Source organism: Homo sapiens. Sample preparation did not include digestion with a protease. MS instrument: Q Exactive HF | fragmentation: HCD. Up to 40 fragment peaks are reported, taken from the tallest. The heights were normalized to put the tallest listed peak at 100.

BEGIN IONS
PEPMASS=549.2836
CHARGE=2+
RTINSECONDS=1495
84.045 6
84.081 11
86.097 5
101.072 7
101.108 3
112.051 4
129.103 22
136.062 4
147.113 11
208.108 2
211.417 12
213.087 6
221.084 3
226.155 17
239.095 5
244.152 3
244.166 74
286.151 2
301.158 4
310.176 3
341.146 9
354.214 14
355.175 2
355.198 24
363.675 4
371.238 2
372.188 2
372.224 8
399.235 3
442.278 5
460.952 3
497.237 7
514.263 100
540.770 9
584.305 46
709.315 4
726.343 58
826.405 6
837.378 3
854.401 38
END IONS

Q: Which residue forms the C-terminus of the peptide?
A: It is lysine (K).

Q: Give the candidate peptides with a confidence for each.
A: REIDPDQPK [near certain, 99%]

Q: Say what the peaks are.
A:
* 147.113 = y1
* 244.166 = y2
* 372.224 = y3
* 584.305 = y5
* 286.151 = b2
* 399.235 = b3
* 514.263 = b4
* 726.343 = b6
* 363.675 = b6^2+
* 854.401 = b7
* 129.103 = y1-H2O
* 226.155 = y2-H2O
* 354.214 = y3-H2O
* 355.198 = y3-NH3
* 497.237 = b4-NH3
* 709.315 = b6-NH3
* 837.378 = b7-NH3
* 371.238 = a3
* 826.405 = a7
* 540.770 = precursor-NH3^2+
* 213.087 = internal-DP
* 341.146 = internal-PDQ
* 84.045 = Imm-E-H2O
* 84.081 = Imm-K-NH3
* 86.097 = Imm-L/I
* 101.072 = Imm-Q
* 101.108 = Imm-K

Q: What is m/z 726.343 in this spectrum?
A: The m/z 726.343 peak is b6, meaning the first 6 residues (REIDPD), charge 1+.

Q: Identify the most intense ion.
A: m/z 514.263 is b4: the first 4 residues (REID), charge 1+.

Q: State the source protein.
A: Integrator complex subunit 6-like (INTS6L, Q5JSJ4), residues 569 to 577.

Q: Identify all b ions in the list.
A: b2, b3, b4, b6 and b7.